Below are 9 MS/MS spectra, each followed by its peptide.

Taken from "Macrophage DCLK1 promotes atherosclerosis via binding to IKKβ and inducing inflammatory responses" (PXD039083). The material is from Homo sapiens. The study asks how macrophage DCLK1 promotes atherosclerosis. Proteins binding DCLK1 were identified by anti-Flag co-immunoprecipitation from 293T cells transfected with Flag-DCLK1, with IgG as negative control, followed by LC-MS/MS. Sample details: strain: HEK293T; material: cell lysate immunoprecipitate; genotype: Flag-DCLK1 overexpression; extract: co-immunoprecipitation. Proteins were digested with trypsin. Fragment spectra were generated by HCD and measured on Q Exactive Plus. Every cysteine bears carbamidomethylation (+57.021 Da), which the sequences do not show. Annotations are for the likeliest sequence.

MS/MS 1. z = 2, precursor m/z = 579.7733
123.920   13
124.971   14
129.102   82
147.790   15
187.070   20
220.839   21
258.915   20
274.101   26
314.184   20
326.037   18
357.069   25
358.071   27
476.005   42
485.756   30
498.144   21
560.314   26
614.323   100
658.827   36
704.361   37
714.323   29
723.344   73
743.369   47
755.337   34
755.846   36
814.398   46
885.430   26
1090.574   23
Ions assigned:
m/z 614.323: y6
m/z 743.369: y7 +E
m/z 814.398: y8 +A
m/z 885.430: y9 +A
m/z 187.070: b2 +DA
m/z 274.101: b3 +S
Peptide candidates: {"DASAAEPAAAER": "90%"}
Modified residues: none; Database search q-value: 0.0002; Stretches of unproven order: D1-A2, P7-R12

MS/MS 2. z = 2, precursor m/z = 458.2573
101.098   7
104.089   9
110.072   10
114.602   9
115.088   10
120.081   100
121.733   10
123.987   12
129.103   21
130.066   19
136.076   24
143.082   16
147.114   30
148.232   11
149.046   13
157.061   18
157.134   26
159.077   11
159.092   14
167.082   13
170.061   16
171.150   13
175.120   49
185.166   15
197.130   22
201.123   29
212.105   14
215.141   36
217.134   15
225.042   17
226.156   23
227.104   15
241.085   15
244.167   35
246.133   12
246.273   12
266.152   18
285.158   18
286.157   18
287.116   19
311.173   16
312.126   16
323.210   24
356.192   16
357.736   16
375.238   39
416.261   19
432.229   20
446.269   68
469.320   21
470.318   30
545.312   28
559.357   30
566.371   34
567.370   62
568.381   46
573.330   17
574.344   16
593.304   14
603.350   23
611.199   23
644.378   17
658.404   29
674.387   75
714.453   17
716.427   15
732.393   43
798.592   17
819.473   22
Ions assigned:
m/z 175.120: y1 +R
m/z 375.238: y3 +SL
m/z 446.269: y4 +A
m/z 593.304: y5 +M[+15.9949]
m/z 226.156: b2 +KP
m/z 323.210: b3 +P
Peptide candidates: {"KPPM[+15.9949]ASLR": "90%"}
Modified residues: oxidation on M4; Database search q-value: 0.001; Stretches of unproven order: K1-P2, S6-L7

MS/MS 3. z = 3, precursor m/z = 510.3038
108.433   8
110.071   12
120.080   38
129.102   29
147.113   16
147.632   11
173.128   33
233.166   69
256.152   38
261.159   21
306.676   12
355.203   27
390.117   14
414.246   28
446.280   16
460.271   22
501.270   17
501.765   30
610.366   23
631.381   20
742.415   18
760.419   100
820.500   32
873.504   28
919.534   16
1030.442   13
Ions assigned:
m/z 256.152: y5²⁺
m/z 610.366: y6 +V
m/z 820.500: y8 +PL
m/z 414.246: b3 +RKE
m/z 306.676: b5²⁺ +TP
m/z 355.203: b6²⁺ +P
m/z 919.534: b8 +PL
m/z 460.271: b8²⁺
Peptide candidates: {"RKETPPPLVPPAAR": "90%"}
Modified residues: none; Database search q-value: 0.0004; Stretches of unproven order: R1-E3, T4-P5, P7-L8, P10-R14

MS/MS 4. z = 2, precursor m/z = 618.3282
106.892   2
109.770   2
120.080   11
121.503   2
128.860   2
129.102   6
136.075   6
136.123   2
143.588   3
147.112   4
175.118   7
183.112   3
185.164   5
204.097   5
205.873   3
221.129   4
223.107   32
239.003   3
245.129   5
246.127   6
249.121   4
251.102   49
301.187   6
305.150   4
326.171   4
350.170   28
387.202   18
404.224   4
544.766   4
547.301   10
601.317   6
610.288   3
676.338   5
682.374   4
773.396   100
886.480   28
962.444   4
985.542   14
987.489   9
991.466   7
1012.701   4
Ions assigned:
m/z 175.118: y1 +R
m/z 547.301: y4 +VIC
m/z 676.338: y5 +E
m/z 773.396: y6 +P
m/z 387.202: y6²⁺
m/z 886.480: y7 +L
m/z 985.542: y8 +V
m/z 251.102: b2 +SY
m/z 350.170: b3 +V
m/z 223.107: a2
m/z 326.171: internal PEV
m/z 136.075: Imm-Y
Peptide candidates: {"SYVLPEVICR": "99%"}
Modified residues: only the fixed ones; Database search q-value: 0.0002; Stretches of unproven order: S1-Y2, V7-C9

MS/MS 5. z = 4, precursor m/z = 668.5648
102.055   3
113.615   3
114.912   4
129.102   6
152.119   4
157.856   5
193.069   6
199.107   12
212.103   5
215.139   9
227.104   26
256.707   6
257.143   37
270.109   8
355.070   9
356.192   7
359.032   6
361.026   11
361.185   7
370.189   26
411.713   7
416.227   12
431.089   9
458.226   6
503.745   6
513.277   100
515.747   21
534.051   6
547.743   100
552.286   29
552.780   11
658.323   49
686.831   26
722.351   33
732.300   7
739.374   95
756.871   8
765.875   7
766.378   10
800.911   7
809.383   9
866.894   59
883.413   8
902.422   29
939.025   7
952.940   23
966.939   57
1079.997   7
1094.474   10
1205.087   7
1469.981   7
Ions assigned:
m/z 416.227: y4
m/z 513.277: y5 +P
m/z 257.143: y5²⁺
m/z 739.374: y7 +PE
m/z 370.189: y7²⁺
m/z 411.713: b7²⁺
m/z 552.286: b10²⁺ +PPS
m/z 658.323: b12²⁺ +PD
m/z 686.831: b13²⁺ +G
m/z 458.226: b13³⁺
m/z 722.351: b14²⁺ +A
m/z 765.875: b15²⁺ +S
m/z 809.383: b16²⁺ +S
m/z 866.894: b17²⁺ +D
m/z 902.422: b18²⁺ +A
m/z 966.939: b19²⁺ +E
m/z 1079.997: b21²⁺ +PE
m/z 361.185: y7-H2O²⁺
m/z 756.871: b15-H2O²⁺
m/z 199.107: internal EP-CO
m/z 227.104: internal EP
m/z 270.109: internal PDG
m/z 102.055: Imm-E
m/z 766.378: b15²⁺+i
Peptide candidates: {"RREEGPPPPSPDGASSDAEPEPPSGR": "90%"}
Modified residues: none; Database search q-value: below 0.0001; Stretches of unproven order: R1-P7, P8-S10, P11-D12, P20-E21, P23-R26

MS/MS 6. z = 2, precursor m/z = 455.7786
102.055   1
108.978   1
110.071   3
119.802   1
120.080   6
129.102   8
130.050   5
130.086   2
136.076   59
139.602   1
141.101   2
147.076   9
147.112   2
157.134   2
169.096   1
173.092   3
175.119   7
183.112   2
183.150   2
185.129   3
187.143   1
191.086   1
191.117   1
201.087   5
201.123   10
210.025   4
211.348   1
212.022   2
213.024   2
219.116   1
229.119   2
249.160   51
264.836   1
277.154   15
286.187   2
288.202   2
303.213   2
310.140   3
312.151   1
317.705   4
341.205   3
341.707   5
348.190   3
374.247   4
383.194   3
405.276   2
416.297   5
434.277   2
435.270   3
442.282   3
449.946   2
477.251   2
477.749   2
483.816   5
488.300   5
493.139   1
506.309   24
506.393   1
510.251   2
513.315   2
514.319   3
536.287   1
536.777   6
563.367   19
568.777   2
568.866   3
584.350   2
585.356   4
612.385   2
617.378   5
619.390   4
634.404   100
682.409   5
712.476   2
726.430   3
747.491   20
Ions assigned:
m/z 147.112: y1 +K
m/z 303.213: y2 +R
m/z 416.297: y3 +L
m/z 563.367: y4 +F
m/z 634.404: y5 +A
m/z 317.705: y5²⁺
m/z 747.491: y6 +L
m/z 374.247: y6²⁺
m/z 277.154: b2 +YL
m/z 348.190: b3 +A
m/z 129.102: y1-H2O
m/z 130.086: y1-NH3
m/z 286.187: y2-NH3
m/z 617.378: y5-NH3
m/z 477.251: b4-H2O
m/z 249.160: a2
m/z 157.134: internal LA-CO
m/z 185.129: internal LA
m/z 488.300: internal AFLR
m/z 120.080: Imm-F
m/z 136.076: Imm-Y
Peptide candidates: {"YLAFLRK": "99%"}
Modified residues: none; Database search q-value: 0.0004; Stretches of unproven order: none

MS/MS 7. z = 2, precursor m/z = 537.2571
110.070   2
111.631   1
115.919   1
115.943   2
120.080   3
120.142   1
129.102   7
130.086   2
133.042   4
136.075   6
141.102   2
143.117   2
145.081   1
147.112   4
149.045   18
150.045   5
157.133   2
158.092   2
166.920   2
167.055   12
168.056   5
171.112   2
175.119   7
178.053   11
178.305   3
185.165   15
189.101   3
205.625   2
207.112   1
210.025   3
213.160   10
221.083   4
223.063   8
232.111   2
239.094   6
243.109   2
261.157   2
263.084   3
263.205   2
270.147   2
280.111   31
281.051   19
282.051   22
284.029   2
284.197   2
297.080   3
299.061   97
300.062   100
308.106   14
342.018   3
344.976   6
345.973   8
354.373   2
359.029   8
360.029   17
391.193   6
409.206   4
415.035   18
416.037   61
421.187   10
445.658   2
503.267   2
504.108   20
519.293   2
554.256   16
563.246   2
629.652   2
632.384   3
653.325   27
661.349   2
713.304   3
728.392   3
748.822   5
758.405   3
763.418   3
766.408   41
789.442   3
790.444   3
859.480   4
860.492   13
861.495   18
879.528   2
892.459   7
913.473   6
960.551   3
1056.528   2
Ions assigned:
m/z 175.119: y1 +R
m/z 391.193: y3 +SE
m/z 554.256: y4 +Y
m/z 653.325: y5 +V
m/z 766.408: y6 +L
m/z 913.473: y7 +F
m/z 308.106: b2 +CF
m/z 421.187: b3 +L
m/z 158.092: y1-NH3
m/z 133.042: a1
m/z 280.111: a2
m/z 120.080: Imm-F
m/z 136.075: Imm-Y
Peptide candidates: {"CFLVYSER": "99%"}
Modified residues: only the fixed ones; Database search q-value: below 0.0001; Stretches of unproven order: S6-E7

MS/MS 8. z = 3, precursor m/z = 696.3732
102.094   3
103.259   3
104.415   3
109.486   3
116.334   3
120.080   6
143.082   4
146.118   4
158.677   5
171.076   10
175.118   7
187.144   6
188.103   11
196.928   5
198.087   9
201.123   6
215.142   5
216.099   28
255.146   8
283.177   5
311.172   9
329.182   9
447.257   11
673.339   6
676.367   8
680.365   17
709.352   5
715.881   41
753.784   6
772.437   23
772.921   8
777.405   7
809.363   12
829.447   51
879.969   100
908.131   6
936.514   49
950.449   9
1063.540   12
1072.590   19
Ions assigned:
m/z 175.118: y1 +R
m/z 676.367: y6
m/z 1072.590: y10
m/z 680.365: y12²⁺ +MR
m/z 715.881: y13²⁺ +A
m/z 772.437: y14²⁺ +I
m/z 829.447: y15²⁺ +N
m/z 879.969: y16²⁺ +T
m/z 936.514: y17²⁺ +L
m/z 216.099: b2 +NT
m/z 329.182: b3 +L
m/z 255.146: y2-NH3
m/z 198.087: b2-H2O
m/z 311.172: b3-H2O
m/z 188.103: a2
Peptide candidates: {"NTLTNIAMRPGLEGYALPR": "99%"}
Modified residues: none; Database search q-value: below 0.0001; Stretches of unproven order: N1-T2, M8-R9, P10-E13, G14-P18

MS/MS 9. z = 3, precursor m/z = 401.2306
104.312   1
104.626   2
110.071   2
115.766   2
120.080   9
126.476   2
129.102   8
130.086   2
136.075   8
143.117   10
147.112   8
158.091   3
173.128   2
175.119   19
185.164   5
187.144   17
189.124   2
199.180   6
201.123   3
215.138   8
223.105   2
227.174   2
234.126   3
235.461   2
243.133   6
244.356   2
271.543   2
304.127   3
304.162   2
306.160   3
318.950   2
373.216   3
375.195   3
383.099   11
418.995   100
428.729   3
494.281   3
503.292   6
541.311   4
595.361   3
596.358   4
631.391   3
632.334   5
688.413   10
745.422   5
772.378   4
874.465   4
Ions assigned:
m/z 175.119: y1 +R
m/z 304.162: y2 +E
m/z 375.195: y3 +A
m/z 503.292: y4 +K
m/z 632.334: y5 +E
m/z 745.422: y6 +L
m/z 373.216: y6²⁺
m/z 874.465: y7 +E
m/z 494.281: y8²⁺ +L
m/z 215.138: b2 +TL
m/z 158.091: y1-NH3
m/z 428.729: y7-H2O²⁺
m/z 187.144: a2
Peptide candidates: {"TLLELEKAER": "99%"}
Modified residues: none; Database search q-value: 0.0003; Stretches of unproven order: T1-L2